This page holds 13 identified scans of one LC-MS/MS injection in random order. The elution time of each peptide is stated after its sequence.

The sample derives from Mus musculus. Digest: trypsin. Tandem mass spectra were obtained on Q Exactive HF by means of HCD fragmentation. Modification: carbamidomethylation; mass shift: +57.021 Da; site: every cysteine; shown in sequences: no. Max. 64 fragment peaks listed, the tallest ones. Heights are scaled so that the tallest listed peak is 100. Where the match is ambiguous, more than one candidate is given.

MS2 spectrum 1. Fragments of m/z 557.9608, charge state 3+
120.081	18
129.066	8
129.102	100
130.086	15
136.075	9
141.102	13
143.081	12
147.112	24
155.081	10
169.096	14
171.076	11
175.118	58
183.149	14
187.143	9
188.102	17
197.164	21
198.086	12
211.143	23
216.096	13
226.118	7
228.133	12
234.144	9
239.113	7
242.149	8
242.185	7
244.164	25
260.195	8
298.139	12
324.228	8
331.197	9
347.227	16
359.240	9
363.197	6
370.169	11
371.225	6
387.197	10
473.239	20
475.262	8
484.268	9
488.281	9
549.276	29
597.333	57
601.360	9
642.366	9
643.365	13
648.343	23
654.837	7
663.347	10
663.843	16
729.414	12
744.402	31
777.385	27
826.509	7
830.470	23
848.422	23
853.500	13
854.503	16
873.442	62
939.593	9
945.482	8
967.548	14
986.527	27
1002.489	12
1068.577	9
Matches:
1. NTIQFTHTQIEAIR: 99%
Peak labels: 120.081 immonium F | 175.118 y1 | 188.102 a2 | 198.086 b2-H2O | 216.096 b2 | 359.240 y3 | 475.262 y8-H2O++ | 484.268 y8++ | 488.281 y4 | 601.360 y5 | 663.347 y11-H2O++ | 663.843 y11-NH3++ | 729.414 y6 | 830.470 y7 | 1068.577 y9
Looks chimeric with: KIEFPLPDR, 2+, precursor 557.81. Ions: 242.185 b2 | 371.225 b3 | 387.197 y3 | 597.333 y5 | 744.402 y6 | 873.442 y7 | 986.527 y8
Recorded at 51.2 min

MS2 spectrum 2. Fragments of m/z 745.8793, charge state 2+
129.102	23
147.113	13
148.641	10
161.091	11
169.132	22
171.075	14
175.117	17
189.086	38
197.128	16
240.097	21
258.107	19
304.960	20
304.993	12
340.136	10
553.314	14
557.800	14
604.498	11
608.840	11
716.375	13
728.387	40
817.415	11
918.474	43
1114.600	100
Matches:
1. STSTPVTTYHLQR: 99%
Peak labels: 161.091 a2 | 169.132 int(PV-CO) | 171.075 b2-H2O | 175.117 y1 | 189.086 b2 | 197.128 int(PV) | 258.107 b3-H2O | 553.314 y4 | 557.800 y9++ | 716.375 y5 | 817.415 y6 | 918.474 y7 | 1114.600 y9
Recorded at 32.7 min

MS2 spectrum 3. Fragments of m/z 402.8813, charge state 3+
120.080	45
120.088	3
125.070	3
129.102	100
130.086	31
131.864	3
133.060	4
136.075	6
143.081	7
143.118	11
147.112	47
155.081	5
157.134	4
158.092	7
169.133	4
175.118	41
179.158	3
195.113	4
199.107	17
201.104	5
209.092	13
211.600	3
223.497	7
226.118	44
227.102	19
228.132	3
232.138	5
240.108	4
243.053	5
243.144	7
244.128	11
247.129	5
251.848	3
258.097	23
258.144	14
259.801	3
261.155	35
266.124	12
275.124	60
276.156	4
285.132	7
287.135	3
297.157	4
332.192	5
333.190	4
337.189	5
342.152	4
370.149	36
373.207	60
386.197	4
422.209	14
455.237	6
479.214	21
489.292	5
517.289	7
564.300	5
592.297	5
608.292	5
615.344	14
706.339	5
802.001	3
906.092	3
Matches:
1. HHFGINKPEK: 99%
Peak labels: 120.080 immonium F | 129.102 y1-H2O | 130.086 y1-NH3 | 147.112 y1 | 211.600 b3++ | 240.108 b4++ | 247.129 a2 | 258.144 y2-H2O | 275.124 b2 | 276.156 y2 | 373.207 y3 | 455.237 int(HFGI) | 479.214 b4 | 564.300 a5 | 592.297 b5 | 615.344 y5 | 706.339 b6
Recorded at 15.8 min

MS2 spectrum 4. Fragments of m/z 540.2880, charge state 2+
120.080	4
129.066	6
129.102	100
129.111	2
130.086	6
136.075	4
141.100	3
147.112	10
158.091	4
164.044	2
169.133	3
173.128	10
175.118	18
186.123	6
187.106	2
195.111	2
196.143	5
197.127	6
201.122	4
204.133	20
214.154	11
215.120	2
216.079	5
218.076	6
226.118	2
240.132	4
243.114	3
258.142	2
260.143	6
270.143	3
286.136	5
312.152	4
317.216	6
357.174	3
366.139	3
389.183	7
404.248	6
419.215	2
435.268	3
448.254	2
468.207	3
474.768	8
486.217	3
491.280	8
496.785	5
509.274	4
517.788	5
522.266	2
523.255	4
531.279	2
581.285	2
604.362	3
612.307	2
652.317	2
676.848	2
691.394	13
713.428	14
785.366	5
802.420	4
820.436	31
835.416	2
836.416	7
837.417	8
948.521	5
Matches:
1. MKESLSSIGK: 99%
Peak labels: 129.102 y1-H2O | 130.086 y1-NH3 | 147.112 y1 | 186.123 y2-H2O | 187.106 y2-NH3 | 204.133 y2 | 240.132 int(SIG-H2O) | 243.114 b2-NH3 | 258.142 int(SIG) | 260.143 b2 | 317.216 y3 | 389.183 b3 | 404.248 y4 | 474.768 y9++ | 491.280 y5 | 531.279 p-H2O++ | 604.362 y6 | 691.394 y7 | 802.420 y8-H2O | 820.436 y8
Recorded at 27.3 min

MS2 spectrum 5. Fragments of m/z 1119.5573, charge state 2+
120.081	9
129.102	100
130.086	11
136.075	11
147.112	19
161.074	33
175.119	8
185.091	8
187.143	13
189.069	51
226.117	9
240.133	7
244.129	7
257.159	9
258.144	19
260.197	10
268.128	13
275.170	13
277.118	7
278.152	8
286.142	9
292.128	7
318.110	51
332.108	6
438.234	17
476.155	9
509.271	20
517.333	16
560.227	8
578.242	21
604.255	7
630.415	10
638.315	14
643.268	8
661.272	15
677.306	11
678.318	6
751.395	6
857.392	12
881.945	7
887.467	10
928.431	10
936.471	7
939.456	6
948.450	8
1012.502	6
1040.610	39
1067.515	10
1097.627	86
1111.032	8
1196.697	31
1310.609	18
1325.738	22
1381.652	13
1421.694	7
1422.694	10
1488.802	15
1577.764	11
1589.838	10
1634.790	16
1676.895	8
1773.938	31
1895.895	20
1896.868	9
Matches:
1. GMEFPSTYEVGPGQQLGSILK: 99%
Peak labels: 120.081 immonium F | 129.102 y1-H2O | 130.086 y1-NH3 | 136.075 immonium Y | 147.112 y1 | 161.074 a2 | 185.091 int(PS) | 189.069 b2 | 240.133 int(LGS-H2O) | 258.144 int(LGS) | 260.197 y2 | 277.118 int(EF) | 318.110 b3 | 517.333 y5 | 578.242 int(PSTYE) | 630.415 y6 | 887.467 y17++ | 1040.610 y10 | 1097.627 y11 | 1111.032 p-NH3++ | 1196.697 y12 | 1325.738 y13 | 1488.802 y14 | 1589.838 y15 | 1676.895 y16 | 1773.938 y17
Recorded at 78.8 min

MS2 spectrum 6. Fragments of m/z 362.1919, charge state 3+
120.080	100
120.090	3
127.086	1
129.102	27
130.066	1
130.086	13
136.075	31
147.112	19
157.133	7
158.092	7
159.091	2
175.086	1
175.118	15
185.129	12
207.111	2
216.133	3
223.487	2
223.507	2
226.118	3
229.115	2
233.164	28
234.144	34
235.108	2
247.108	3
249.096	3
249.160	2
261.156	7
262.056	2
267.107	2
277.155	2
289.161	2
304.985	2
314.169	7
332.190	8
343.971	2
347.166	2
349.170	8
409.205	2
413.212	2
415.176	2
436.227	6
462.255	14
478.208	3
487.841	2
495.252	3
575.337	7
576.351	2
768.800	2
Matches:
1. LAEYLYANK: 99%
Peak labels: 129.102 y1-H2O | 130.086 y1-NH3 | 136.075 immonium Y | 147.112 y1 | 157.133 a2 | 185.129 b2 | 261.156 y2 | 314.169 b3 | 332.190 y3 | 495.252 y4
Recorded at 41.5 min

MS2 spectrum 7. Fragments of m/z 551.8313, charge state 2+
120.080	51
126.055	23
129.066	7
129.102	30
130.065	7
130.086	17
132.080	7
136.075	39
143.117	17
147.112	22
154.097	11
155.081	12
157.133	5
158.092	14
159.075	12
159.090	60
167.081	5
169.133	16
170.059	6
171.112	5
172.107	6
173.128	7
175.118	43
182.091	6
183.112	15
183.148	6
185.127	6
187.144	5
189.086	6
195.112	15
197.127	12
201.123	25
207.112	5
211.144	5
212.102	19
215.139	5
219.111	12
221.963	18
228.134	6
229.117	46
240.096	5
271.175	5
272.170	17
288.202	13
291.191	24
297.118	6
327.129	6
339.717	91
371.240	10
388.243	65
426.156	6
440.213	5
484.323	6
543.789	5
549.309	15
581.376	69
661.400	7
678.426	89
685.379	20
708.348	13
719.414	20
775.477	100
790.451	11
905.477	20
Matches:
1. LDVPPPLVPR: 99%
Peak labels: 158.092 y1-NH3 | 169.133 int(VP-CO) | 175.118 y1 | 183.148 int(PL-CO) | 195.112 int(PP) | 197.127 int(VP) | 201.123 a2 | 211.144 int(PL) | 229.117 b2 | 272.170 y2 | 291.191 y5++ | 339.717 y6++ | 371.240 y3 | 388.243 y7++ | 484.323 y4 | 581.376 y5 | 661.400 y6-NH3 | 678.426 y6 | 775.477 y7
Recorded at 59.0 min

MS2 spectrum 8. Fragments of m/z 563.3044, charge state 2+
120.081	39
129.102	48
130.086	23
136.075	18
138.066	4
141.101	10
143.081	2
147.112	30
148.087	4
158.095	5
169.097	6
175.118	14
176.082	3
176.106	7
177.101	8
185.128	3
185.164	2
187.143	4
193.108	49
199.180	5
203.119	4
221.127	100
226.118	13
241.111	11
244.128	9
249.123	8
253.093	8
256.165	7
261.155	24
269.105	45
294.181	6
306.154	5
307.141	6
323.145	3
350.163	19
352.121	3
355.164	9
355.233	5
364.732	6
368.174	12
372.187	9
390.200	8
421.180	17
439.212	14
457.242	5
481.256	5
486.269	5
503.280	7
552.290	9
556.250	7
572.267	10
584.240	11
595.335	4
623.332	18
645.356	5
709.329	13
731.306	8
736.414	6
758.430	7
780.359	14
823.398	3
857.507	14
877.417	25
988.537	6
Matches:
1. HMVLAALENK: 99%
Peak labels: 129.102 y1-H2O | 130.086 y1-NH3 | 147.112 y1 | 241.111 a2 | 244.128 y2-NH3 | 256.165 int(LAA) | 261.155 y2 | 269.105 b2 | 350.163 b3-H2O | 355.233 int(VLAA) | 368.174 b3 | 372.187 y3-H2O | 390.200 y3 | 481.256 b4 | 486.269 y9-NH3++ | 503.280 y4 | 552.290 b5 | 595.335 a6 | 623.332 b6 | 645.356 y6 | 736.414 b7 | 758.430 y7 | 857.507 y8 | 988.537 y9
Looks chimeric with: TFPAHDYFK, 2+, precursor 563.27. Ions: 249.123 b2 | 294.181 y2 | 457.242 y3 | 572.267 y4 | 709.329 y5 | 780.359 y6 | 877.417 y7
Recorded at 42.3 min

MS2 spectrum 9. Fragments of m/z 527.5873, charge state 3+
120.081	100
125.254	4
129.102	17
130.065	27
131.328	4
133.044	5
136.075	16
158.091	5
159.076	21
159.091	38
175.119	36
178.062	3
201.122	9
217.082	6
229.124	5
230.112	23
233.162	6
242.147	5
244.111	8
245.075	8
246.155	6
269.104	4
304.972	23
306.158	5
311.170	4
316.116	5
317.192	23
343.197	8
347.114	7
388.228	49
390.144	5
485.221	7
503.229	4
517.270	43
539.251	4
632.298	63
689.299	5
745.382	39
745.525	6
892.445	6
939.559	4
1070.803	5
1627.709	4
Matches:
1. TGALCWFLDEAAAR: 99%
Peak labels: 120.081 immonium F | 158.091 y1-NH3 | 159.076 b2 | 159.091 immonium W | 175.119 y1 | 217.082 int(DE-CO) | 229.124 y2-NH3 | 230.112 b3 | 242.147 int(GAL) | 245.075 int(DE) | 246.155 y2 | 317.192 y3 | 343.197 b4 | 347.114 int(CW) | 388.228 y4 | 485.221 b5-H2O | 503.229 b5 | 517.270 y5 | 632.298 y6 | 689.299 b6 | 745.382 y7 | 892.445 y8
Recorded at 82.2 min

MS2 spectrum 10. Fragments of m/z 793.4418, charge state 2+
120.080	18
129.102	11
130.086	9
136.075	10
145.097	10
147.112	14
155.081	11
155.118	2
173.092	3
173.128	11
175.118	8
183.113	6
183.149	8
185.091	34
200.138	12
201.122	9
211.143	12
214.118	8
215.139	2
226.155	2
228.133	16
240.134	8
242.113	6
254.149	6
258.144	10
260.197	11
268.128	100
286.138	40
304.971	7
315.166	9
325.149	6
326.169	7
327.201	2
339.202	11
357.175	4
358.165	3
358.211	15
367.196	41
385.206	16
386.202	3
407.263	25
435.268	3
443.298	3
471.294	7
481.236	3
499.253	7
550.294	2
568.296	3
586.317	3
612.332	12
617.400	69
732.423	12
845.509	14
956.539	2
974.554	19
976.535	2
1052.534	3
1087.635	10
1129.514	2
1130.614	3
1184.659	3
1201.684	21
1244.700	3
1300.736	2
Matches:
1. (ac)-AATVNLELDPIFLK: 99%
Peak labels: 120.080 immonium F | 129.102 y1-H2O | 130.086 y1-NH3 | 145.097 int(AT-CO) | 147.112 y1 | 155.081 int(AT-H2O) | 173.092 int(AT) | 173.128 int(TV-CO) | 183.113 int(TV-H2O) | 183.149 int(PI-CO) | 185.091 b2 | 200.138 int(NL-CO) | 201.122 int(TV) | 211.143 int(PI) | 214.118 int(VN) | 228.133 int(NL) | 258.144 a3 | 260.197 y2 | 268.128 b3-H2O | 286.138 b3 | 315.166 int(TVN) | 326.169 int(LDP) | 327.201 int(VNL) | 357.175 int(NLE) | 358.211 int(PIF) | 367.196 b4-H2O | 385.206 b4 | 386.202 int(ATVN) | 407.263 y3 | 471.294 int(PIFL) | 481.236 b5-H2O | 499.253 b5 | 612.332 b6 | 617.400 y5 | 732.423 y6 | 845.509 y7 | 956.539 y8-H2O | 974.554 y8 | 1087.635 y9 | 1184.659 y10-NH3 | 1201.684 y10 | 1300.736 y11
Recorded at 85.8 min

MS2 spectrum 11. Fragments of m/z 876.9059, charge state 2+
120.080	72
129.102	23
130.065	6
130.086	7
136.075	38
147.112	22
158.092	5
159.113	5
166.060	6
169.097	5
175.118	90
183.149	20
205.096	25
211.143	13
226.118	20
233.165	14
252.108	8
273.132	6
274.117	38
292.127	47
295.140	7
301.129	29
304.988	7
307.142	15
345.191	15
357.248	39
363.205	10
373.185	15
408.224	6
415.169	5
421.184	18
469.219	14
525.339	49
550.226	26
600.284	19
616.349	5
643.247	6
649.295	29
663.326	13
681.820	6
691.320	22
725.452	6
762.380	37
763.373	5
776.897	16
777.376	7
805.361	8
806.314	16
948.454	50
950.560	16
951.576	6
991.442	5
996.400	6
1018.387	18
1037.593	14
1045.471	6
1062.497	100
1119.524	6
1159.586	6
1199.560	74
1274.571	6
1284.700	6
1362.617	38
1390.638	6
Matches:
1. FGSVYHNWLVEMDR: 99%
Peak labels: 120.080 immonium F | 136.075 immonium Y | 158.092 y1-NH3 | 175.118 y1 | 205.096 b2 | 252.108 int(HN) | 273.132 int(YH-CO) | 274.117 b3-H2O | 292.127 b3 | 301.129 int(YH) | 373.185 b4-H2O | 415.169 int(YHN) | 421.184 y3 | 550.226 y4 | 600.284 y9++ | 649.295 y5 | 663.326 a6 | 681.820 y10++ | 691.320 b6 | 762.380 y6 | 805.361 b7 | 948.454 y7 | 991.442 b8 | 1045.471 y8-NH3 | 1062.497 y8 | 1199.560 y9 | 1362.617 y10
Recorded at 73.8 min

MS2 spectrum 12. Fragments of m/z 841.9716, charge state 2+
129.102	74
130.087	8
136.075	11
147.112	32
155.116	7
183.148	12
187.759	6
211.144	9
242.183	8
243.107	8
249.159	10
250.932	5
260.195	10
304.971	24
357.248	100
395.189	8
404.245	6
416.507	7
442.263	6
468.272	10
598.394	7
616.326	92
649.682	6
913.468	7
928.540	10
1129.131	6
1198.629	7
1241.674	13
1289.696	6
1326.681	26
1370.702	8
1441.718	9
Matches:
1. KLAEGGQASAATLQPLK: 99%
Peak labels: 129.102 y1-H2O | 130.087 y1-NH3 | 147.112 y1 | 183.148 int(PL-CO) | 211.144 int(PL) | 242.183 b2 | 243.107 int(GGQ) | 260.195 y2 | 357.248 y3 | 442.263 b4 | 468.272 y4-NH3 | 598.394 y5 | 913.468 b10 | 928.540 y9 | 1198.629 b13 | 1241.674 y13 | 1326.681 b14 | 1370.702 y14
Recorded at 38.1 min

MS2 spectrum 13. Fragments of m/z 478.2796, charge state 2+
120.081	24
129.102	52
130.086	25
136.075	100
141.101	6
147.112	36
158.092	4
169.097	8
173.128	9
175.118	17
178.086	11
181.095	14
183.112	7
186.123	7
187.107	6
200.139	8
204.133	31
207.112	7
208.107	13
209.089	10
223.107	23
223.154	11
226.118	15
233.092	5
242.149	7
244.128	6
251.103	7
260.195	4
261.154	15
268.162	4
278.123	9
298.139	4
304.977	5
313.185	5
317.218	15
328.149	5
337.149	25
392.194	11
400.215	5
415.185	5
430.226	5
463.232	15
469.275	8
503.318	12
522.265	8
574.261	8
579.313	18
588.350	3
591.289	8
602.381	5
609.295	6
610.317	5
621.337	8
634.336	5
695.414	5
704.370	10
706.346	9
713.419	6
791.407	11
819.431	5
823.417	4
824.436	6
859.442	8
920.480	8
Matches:
1. QPQVSVLGK: 99%
Peak labels: 129.102 y1-H2O | 130.086 y1-NH3 | 147.112 y1 | 186.123 y2-H2O | 187.107 y2-NH3 | 204.133 y2 | 208.107 b2-H2O | 209.089 b2-NH3 | 226.118 b2 | 317.218 y3 | 337.149 b3-NH3 | 469.275 p-H2O++ | 503.318 y5 | 522.265 b5-H2O | 602.381 y6 | 621.337 b6-H2O | 713.419 y7-NH3
Looks chimeric with: YSLQAMNK, 2+, precursor 477.74. Ions: 251.103 b2 | 261.154 y2 | 392.194 y3 | 463.232 y4 | 591.289 y5 | 704.370 y6 | 791.407 y7
Recorded at 33.2 min